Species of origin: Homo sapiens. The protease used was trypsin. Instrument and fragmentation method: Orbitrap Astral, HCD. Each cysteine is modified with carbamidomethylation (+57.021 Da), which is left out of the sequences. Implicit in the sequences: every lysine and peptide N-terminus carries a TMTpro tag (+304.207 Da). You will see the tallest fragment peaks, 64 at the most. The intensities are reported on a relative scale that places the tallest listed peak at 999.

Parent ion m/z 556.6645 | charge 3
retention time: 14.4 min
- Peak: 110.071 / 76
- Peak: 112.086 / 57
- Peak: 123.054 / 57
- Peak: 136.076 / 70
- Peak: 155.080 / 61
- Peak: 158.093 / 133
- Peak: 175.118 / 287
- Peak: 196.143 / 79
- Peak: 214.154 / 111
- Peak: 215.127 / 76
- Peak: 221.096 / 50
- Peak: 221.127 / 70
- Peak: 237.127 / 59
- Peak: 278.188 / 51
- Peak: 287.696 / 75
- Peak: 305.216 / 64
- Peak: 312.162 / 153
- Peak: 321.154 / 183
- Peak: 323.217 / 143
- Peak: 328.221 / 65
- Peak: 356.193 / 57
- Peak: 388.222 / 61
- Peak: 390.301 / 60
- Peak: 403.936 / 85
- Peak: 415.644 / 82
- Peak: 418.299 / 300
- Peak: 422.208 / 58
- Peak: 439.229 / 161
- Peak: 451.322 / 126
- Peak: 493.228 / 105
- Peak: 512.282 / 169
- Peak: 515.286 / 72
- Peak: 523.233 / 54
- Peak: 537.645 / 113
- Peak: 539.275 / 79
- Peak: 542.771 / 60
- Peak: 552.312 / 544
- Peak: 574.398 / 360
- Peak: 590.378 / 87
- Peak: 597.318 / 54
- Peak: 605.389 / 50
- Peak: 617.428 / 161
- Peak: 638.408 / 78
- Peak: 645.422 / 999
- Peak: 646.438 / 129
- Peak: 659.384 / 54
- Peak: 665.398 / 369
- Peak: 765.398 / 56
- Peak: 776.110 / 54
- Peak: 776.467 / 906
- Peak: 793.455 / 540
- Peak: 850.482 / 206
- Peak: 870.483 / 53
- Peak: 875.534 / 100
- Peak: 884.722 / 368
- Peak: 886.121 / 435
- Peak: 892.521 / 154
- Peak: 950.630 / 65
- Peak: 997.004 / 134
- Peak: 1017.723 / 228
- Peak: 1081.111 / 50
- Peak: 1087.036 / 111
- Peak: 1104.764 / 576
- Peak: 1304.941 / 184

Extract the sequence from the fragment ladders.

At charge 3+, a precursor m/z of 556.6645 gives a neutral mass of 1666.972 Da.

y series (read from the C-terminus; start 19.018, water plus a proton):
y1 175.118: +156.100 = R
y3 439.229: +264.111 = a gap that fits T + Y (order open)
y4 552.312: +113.083 = L/I
y5 665.398: +113.086 = L/I
y6 793.455: +128.057 = Q
y7 892.521: +99.066 = V
From: last y ion; to: whole peptide (MH+); difference: 775.46 = a stretch that the mass alone does not identify

b ions in order from the N-terminus, measured from a proton (1.007):
b1 418.299: +417.292 = L/I with the terminal +304.21
b 574.398: +156.099 = a gap that fits R, or G + V (order open)
b 645.422: +71.024 = A
b 776.467: +131.045 = M
b 875.534: +99.067 = V

These singly charged ions give only part of the sequence: L[156.099]AMVQLL[264.111]R. L stands for leucine or isoleucine, which have the same mass.

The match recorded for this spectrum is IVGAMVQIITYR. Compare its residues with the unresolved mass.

156.099: VG, 156.090 by calculation
264.111: TY, 264.111 by calculation
Its calculated mass is 1666.976 Da, and the precursor gives 1666.972.

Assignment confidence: 99%
Fragment assignments: {"112.09": "immonium R-NH3", "136.08": "immonium Y", "158.09": "y1-NH3", "175.12": "y1", "305.22": "whole tag", "321.15": "y2-NH3", "328.22": "int(IIT)", "388.22": "y6-H2O^2+", "390.30": "a1", "418.30": "b1", "422.21": "y3-NH3", "439.23": "y3", "512.28": "y8^2+", "552.31": "y4", "574.40": "b3", "617.43": "a4", "645.42": "b4", "665.40": "y5", "776.47": "b5", "793.46": "y6", "875.53": "b6", "892.52": "y7"}